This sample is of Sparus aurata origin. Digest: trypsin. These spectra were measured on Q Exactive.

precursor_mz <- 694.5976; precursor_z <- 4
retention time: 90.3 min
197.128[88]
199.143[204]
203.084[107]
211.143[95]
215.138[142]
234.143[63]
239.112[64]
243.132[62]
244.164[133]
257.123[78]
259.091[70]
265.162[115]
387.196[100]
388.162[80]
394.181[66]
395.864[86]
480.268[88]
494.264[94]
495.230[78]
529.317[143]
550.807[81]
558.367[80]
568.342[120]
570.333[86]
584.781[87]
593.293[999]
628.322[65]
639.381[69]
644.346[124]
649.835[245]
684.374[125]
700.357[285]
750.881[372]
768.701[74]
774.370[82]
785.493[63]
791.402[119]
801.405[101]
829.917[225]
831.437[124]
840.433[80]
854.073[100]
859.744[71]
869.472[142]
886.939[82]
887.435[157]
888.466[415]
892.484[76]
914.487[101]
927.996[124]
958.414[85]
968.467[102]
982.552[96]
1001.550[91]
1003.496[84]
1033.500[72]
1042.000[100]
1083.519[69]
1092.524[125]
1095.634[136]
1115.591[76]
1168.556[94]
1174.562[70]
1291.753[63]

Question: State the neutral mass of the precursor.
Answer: 2774.361 Da. Working: subtract the proton mass 1.00728 from the m/z, then multiply by 4.

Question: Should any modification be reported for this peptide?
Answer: None to report.

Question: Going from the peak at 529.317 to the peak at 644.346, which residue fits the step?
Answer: That is a gap of 115.029, so it matches aspartate (D) (residue mass 115.027).

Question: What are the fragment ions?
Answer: {"529.317": "y4", "265.162": "y4++", "644.346": "y5", "387.196": "y6++", "593.293": "y10++", "395.864": "y10+++", "649.835": "y11++", "700.357": "y12++", "750.881": "y13++", "801.405": "y14++", "829.917": "y15++", "886.939": "y16++", "968.467": "y17++", "1042.000": "y18++", "1092.524": "y19++", "774.370": "y20+++", "859.744": "y23+++", "199.143": "b2", "840.433": "b8", "1003.496": "b9", "1174.562": "b11", "958.414": "y8-NH3", "1168.556": "y10-NH3", "584.781": "y10-NH3++", "1083.519": "y19-H2O++", "197.128": "int. TL-H2O", "211.143": "int. LP", "215.138": "int. TL", "239.112": "int. HT", "257.123": "int. NAA", "394.181": "int. NAAH", "887.435": "y16++ 13C"}

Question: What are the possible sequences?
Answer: VVNAAHTFYNGTTTLPISDEDRTPR [99%]
Probable co-eluting peptide: MAANLGFNGPLQR, charge 2, m/z 694.86; its peaks: b2 203.084, b4 388.162, y5 570.333, y6 684.374, y7 831.437, y8 888.466, y9 1001.550, y10 1115.591